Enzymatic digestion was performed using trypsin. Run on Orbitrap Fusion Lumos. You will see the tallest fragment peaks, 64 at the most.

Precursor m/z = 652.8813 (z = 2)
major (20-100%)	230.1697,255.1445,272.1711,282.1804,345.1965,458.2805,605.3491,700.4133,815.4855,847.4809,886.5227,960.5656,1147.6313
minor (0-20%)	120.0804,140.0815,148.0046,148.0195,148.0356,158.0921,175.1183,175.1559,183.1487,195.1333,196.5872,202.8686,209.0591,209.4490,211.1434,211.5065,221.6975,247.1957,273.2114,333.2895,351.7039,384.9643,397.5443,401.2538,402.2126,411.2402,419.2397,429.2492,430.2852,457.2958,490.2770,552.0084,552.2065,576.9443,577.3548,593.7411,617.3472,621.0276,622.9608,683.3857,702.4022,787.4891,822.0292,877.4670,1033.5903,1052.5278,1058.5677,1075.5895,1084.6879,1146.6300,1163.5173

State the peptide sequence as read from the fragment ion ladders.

Neutral mass 1303.748 Da (precursor m/z 652.8813, 2+).

y-ion ladder, read starting at the C-terminus, from H2O plus a proton (19.018):
y1 175.1183: +156.1005 = R
y2 272.1711: +97.0528 = P
y3 419.2397: +147.0686 = F
y4 490.2770: +71.0373 = A
y6 700.4133: +210.1363 = a gap that could be L/I + P
y7 847.4809: +147.0676 = F
y8 960.5656: +113.0847 = L/I
The gap from the last y ion to the whole peptide (MH+) is 344.19, which corresponds to D with the terminal +229.16

The b ladder begins at 1.007 (a proton) and is read from the N-terminus:
b1 345.1965: +344.1892 = D with the terminal +229.16
b2 458.2805: +113.0840 = L/I
b3 605.3491: +147.0686 = F
b4 702.4022: +97.0531 = P
b5 815.4855: +113.0833 = L/I
b6 886.5227: +71.0372 = A
b7 1033.5903: +147.0676 = F
Last b ion to whole peptide (MH+, less water): 253.15 = a gap that could be P + R

For the matched peptide, [TMT6plex]-DIFPIAFPR, the calculated mass is 1303.749 Da. These steps cannot tell L from I.

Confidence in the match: 99%
Peak labels: 120.0804 is imm(F) | 158.0921 is y1-NH3 | 175.1183 is y1 | 183.1487 is int PI-CO | 211.1434 is int PI | 230.1697 is tag ion | 255.1445 is y2-NH3 | 272.1711 is y2 | 282.1804 is int PIA | 345.1965 is b1 | 402.2126 is y3-NH3 | 419.2397 is y3 | 429.2492 is int FPIA | 430.2852 is a2 | 458.2805 is b2 | 490.2770 is y4 | 577.3548 is a3 | 605.3491 is b3 | 683.3857 is y6-NH3 | 700.4133 is y6 | 702.4022 is b4 | 787.4891 is a5 | 815.4855 is b5 | 847.4809 is y7 | 886.5227 is b6 | 960.5656 is y8 | 1033.5903 is b7